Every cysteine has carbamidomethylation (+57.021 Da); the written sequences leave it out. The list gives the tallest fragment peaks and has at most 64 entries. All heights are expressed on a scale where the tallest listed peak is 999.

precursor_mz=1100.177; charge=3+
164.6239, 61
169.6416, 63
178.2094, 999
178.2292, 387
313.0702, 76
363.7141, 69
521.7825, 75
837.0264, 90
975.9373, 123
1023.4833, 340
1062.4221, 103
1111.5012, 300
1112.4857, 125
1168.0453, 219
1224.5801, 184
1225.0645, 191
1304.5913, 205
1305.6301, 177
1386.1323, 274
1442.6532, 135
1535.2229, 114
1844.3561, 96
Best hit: ETPSLYCLLGDVLGDHSCYDK(+114.04)AWELSR
P(correct): 90%
PTMs: a diglycine remnant of ubiquitin on K21 | Formula: C143H216N38O48S2 | Monoisotopic mass: 3297.5071 Da | Intensity explained: 33% | Cleavages seen: 7 of 26 | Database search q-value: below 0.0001 | Protein: Tetratricopeptide repeat protein 27 (TTC27, Q6P3X3) | Position in protein: 497-523 | Organism: Homo sapiens | Residues whose order the peaks leave open: E1-S4, G10-V12, L13-R27
Fragment assignments:
164.6239, 61 "?"
169.6416, 63 "?"
178.2094, 999 "?"
178.2292, 387 "?"
313.0702, 76 "?"
363.7141, 69 "?"
521.7825, 75 "?"
837.0264, 90 "?"
975.9373, 123 "y15 2+"
1023.4833, 340 "?"
1062.4221, 103 "?"
1111.5012, 300 "y18 2+"
1112.4857, 125 "?"
1168.0453, 219 "y19 2+"
1224.5801, 184 "y20 2+"
1225.0645, 191 "?"
1304.5913, 205 "y21 2+"
1305.6301, 177 "?"
1386.1323, 274 "y22 2+"
1442.6532, 135 "y23 2+"
1535.2229, 114 "?"
1844.3561, 96 "?"

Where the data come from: Material from Homo sapiens was analysed. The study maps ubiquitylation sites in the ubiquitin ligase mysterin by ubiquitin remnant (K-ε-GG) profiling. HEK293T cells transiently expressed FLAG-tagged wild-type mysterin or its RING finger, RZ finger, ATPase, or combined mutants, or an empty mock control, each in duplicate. Recorded for this sample: strain: HEK293T; material: cells; genotype: mysterin RING finger mutant (H4014N) overexpression; extract: K-ε-GG ubiquitin remnant peptide enrichment. The proteins were cleaved with trypsin. Instrument: Orbitrap Fusion Lumos (fragmentation by HCD).